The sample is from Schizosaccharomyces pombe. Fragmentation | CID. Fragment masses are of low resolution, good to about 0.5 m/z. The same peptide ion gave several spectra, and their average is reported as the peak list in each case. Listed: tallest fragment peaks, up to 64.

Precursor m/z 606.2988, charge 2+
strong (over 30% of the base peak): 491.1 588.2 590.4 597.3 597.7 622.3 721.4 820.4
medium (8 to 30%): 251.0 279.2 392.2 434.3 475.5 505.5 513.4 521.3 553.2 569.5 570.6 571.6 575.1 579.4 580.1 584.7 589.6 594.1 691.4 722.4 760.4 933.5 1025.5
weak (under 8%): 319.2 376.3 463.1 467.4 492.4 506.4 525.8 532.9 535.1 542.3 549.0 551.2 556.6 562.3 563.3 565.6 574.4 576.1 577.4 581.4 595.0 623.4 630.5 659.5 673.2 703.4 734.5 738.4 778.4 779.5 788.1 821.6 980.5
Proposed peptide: DYLVVTSDSGR
Confidence in the match: near certain
PTMs: none
Elemental formula: C51H82N14O20
Theoretical neutral mass: 1210.5830 Da
Explained intensity: 58%
Protein match: Pre-mRNA-splicing factor prp12 (prp12, Q9UTT2)
Location: 82-92
Annotated peaks:
251.0 → a2
279.2 → b2
319.2 → y3
392.2 → b3
434.3 → y4
467.4 → y9 2+
491.1 → b4
521.3 → y5
549.0 → y10 2+
562.3 → a5
590.4 → b5
597.3 → prec-H2O 2+
622.3 → y6
623.4 → y6 isotope
691.4 → b6
703.4 → y7-H2O
721.4 → y7
722.4 → y7 isotope
760.4 → b7-H2O
778.4 → b7
779.5 → b7 isotope
820.4 → y8
821.6 → y8 isotope
933.5 → y9
980.5 → b9